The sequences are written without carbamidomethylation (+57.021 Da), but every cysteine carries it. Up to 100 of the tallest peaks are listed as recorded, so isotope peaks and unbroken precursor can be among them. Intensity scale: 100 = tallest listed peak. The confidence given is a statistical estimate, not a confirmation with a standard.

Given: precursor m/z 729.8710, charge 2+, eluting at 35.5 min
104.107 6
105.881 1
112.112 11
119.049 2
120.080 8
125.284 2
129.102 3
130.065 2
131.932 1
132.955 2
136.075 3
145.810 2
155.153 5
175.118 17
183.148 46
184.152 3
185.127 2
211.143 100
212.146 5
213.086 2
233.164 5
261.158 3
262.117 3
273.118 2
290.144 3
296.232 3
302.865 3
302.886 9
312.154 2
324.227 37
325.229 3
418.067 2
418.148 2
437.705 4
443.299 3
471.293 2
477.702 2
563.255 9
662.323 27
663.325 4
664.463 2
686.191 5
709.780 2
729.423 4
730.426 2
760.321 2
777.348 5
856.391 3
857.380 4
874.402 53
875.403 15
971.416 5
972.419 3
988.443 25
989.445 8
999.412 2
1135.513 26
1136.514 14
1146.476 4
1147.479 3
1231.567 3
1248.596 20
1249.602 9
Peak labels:
m/z 175.118: y(1) +R
m/z 290.144: y(2) +D
m/z 563.255: y(4) +SW
m/z 662.323: y(5) +V
m/z 777.348: y(6) +D
m/z 874.402: y(7) +P
m/z 437.705: y(7)++
m/z 988.443: y(8) +N
m/z 1135.513: y(9) +F
m/z 1248.596: y(10) +L
m/z 211.143: b(2) +(+26.02)-LA
m/z 324.227: b(3) +L
m/z 471.293: b(4) +F
m/z 273.118: y(2)-NH3
m/z 760.321: y(6)-NH3
m/z 856.391: y(7)-H2O
m/z 857.380: y(7)-NH3
m/z 971.416: y(8)-NH3
m/z 1231.567: y(10)-NH3
m/z 112.112: a(1)
m/z 183.148: a(2)
m/z 296.232: a(3)
m/z 443.299: a(4)
m/z 185.127: internal AL
m/z 213.086: internal PD
m/z 233.164: internal LF-CO
m/z 261.158: internal LF
m/z 262.117: internal FN
m/z 312.154: internal PDV
m/z 120.080: F immonium
m/z 184.152: a(2) isotope
m/z 212.146: b(2) isotope
m/z 325.229: b(3) isotope
m/z 663.325: y(5) isotope
m/z 875.403: y(7) isotope
m/z 972.419: y(8)-NH3 isotope
m/z 989.445: y(8) isotope
m/z 1136.514: y(9) isotope
m/z 1249.602: y(10) isotope
Candidate sequences:
* (+26.02)-LALFNPDVSWDR - 0.90
Theoretical neutral mass: 1457.7303 Da
Precursor error: -2.0 ppm
Cleavages seen: 9 of 11
Source protein: Cytochrome c oxidase subunit NDUFA4 (Ndufa4, Q62425)
Protein positions: 36-47
Protein's organism: Mus musculus

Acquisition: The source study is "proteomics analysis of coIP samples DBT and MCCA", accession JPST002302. Sample source (organism): Mus musculus. Enzyme: trypsin. Acquisition details: instrument Q Exactive, fragmentation HCD.